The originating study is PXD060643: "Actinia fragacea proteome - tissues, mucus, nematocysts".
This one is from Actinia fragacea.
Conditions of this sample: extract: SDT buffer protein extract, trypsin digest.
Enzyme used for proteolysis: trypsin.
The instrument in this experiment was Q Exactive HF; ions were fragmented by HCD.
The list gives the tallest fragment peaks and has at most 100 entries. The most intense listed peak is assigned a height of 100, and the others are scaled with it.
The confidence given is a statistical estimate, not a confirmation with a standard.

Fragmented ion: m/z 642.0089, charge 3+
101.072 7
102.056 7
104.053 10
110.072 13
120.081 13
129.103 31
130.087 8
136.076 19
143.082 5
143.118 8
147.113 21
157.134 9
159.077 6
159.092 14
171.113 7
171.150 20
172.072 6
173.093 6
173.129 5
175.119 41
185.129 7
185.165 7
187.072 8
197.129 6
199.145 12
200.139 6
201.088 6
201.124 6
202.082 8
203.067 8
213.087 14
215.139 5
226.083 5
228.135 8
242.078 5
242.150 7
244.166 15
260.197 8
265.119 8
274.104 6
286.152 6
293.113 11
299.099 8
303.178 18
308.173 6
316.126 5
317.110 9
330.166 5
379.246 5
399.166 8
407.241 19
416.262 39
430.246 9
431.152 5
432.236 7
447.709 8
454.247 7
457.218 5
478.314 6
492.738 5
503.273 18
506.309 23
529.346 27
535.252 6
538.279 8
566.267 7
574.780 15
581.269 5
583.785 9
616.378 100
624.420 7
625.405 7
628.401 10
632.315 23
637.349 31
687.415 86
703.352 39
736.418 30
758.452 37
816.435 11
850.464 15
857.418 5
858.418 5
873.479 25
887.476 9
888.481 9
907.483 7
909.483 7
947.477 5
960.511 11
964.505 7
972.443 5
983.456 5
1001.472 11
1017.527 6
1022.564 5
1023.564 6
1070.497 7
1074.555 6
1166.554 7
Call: VVAHVMVNGGSDAASLLQR, 0.99
Modifications: none | Elemental formula: C81H138N26O26S | Monoisotopic mass: 1922.9996 Da | Precursor error: +2.7 ppm | Cleavages seen: 16 of 18 | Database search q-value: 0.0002 | Protein: Basic proline-rich protein-like (LOC116304569, A0A6P8IVP7) | Location: 262-280 | Neutral mass: 1923.005 Da | Residues whose order the peaks leave open: A3-H4
Assigned peaks: 175.119: y1 | 303.178: y2 | 416.262: y3 | 529.346: y4 | 616.378: y5 | 687.415: y6 | 758.452: y7 | 873.479: y8 | 960.511: y9 | 1017.527: y10 | 1074.555: y11 | 199.145: b2 | 407.241: b4 | 506.309: b5 | 637.349: b6 | 736.418: b7 | 850.464: b8 | 907.483: b9 | 454.247: b9++ | 964.505: b10 | 1166.554: b12 | 583.785: b12++ | 286.152: y2-NH3 | 947.477: b10-NH3 | 574.780: b12-H2O++ | 171.150: a2 | 379.246: a4 | 478.314: a5 | 143.082: int. AA | 143.118: int. VA-CO | 159.077: int. AS | 171.113: int. VA | 172.072: int. NG | 173.129: int. SL-CO | 187.072: int. DA | 201.124: int. SL | 202.082: int. GGS | 203.067: int. SD | 242.150: int. LQ | 274.104: int. SDA | 308.173: int. VAH | 316.126: int. NGGS | 317.110: int. GGSD | 101.072: Q immonium | 104.053: M immonium | 110.072: H immonium